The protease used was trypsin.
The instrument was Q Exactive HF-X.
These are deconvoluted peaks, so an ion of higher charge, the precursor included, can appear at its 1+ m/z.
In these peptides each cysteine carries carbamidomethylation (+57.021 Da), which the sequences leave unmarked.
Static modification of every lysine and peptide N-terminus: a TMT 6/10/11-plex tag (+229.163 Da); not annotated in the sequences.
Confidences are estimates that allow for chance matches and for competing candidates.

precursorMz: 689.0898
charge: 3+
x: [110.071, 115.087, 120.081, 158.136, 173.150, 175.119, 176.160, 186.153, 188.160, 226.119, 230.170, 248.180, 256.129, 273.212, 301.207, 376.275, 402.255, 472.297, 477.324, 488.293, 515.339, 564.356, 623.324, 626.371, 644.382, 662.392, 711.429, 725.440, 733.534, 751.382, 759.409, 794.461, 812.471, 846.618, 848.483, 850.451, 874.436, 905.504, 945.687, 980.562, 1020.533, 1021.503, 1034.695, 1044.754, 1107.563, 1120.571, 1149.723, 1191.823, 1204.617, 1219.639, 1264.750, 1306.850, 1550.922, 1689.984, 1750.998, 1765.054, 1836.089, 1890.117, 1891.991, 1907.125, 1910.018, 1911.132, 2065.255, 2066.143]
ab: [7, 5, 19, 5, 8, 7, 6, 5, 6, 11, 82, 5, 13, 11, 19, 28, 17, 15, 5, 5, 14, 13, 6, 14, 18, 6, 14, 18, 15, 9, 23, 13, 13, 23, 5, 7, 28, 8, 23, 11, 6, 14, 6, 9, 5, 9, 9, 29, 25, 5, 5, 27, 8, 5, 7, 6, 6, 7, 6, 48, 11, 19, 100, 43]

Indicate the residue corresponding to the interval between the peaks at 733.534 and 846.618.
For a gap of 113.084, the match is leucine or isoleucine (L/I), with residue mass 113.084.

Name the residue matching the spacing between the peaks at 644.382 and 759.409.
The residue matching the gap of 115.027 is asparagine (N) with deamidation, residue mass 115.027.

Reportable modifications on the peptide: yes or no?
Yes. To report: deamidation on N5.

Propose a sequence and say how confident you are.
ATLEN[+0.9840]DFVVLKK (prob. 99%)

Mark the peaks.
2065.26 is p+, 230.17 is whole tag, 1191.82 is y(6)+, 376.28 is y(1)+, 874.44 is b(6)+, 1306.85 is y(7)+, 759.41 is b(5)+, 945.69 is y(4)+, 846.62 is y(3)+, 301.21 is b(1)+, 120.08 is Imm-F, 644.38 is b(4)+, 402.26 is b(2)+, 733.53 is y(2)+, 1021.50 is b(7)+, 515.34 is b(3)+, 626.37 is b(4)-H2O+, 273.21 is a(1)+, 1120.57 is b(8)+, 1044.75 is y(5)+, 1550.92 is y(9)+, 1765.05 is y(11)+, 1219.64 is b(9)+, 1689.98 is b(11)+

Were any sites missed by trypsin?
Total missed: 1 (after K11).

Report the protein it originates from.
Keratin, type II cytoskeletal 78 (KRT78, Q8N1N4), residues 209 to 220.

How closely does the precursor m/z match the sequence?
The calculated m/z comes out at 689.0886, for an error of +1.8 ppm.

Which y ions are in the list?
y1, y2, y3, y4, y5, y6, y7, y9 and y11.